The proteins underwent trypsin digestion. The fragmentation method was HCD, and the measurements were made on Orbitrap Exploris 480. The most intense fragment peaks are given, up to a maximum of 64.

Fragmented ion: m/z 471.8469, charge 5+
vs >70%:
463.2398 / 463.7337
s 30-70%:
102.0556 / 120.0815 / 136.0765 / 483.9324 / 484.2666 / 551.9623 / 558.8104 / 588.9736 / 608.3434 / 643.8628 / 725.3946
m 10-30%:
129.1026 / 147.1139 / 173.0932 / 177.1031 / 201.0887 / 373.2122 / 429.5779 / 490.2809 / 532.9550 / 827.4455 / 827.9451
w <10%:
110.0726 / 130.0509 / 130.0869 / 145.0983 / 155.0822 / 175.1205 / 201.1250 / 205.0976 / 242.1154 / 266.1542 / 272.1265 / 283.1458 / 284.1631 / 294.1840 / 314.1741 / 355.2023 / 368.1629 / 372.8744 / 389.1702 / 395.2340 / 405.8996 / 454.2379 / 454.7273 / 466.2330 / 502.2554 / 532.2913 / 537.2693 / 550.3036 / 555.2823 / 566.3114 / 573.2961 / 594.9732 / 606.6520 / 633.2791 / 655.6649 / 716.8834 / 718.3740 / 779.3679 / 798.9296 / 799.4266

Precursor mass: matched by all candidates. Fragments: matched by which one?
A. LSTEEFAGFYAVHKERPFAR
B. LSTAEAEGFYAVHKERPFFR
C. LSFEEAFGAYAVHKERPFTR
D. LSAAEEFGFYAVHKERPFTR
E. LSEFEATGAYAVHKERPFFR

The answer is B, LSTAEAEGFYAVHKERPFFR. Series b and y, matched ions: 4 for A, 20 for B, 2 for C, 2 for D and 13 for E.

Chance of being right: 99%
Peak identities:
725.3946	y11++
643.8628	y10++
551.9623	y13+++
484.2666	y11+++ iso1
483.9324	y11+++
102.0556	Imm-E
120.0815	Imm-F
558.8104	y8++
136.0765	Imm-Y
608.3434	y9++
177.1031	int. GF-CO
429.5779	y10+++
490.2809	y7++
532.9550	y12+++
173.0932	int. TA
201.0887	int. AE
827.9451	y13++ iso1
373.2122	b4+
827.4455	y13++
594.9732	y14+++
284.1631	b3-H2O+
502.2554	b5+
355.2023	b4-H2O+
372.8744	y8+++
205.0976	int. GF
799.4266	y12++ iso1
405.8996	y9+++
573.2961	b6+
110.0726	Imm-H
716.8834	y11-NH3++
566.3114	y4+
175.1205	y1+
389.1702	int. STAE
272.1265	int. AEA
155.0822	int. TA-H2O
555.2823	b6-H2O+
798.9296	y12++
145.0983	int. TA-CO
368.1629	int. GFY
201.1250	b2+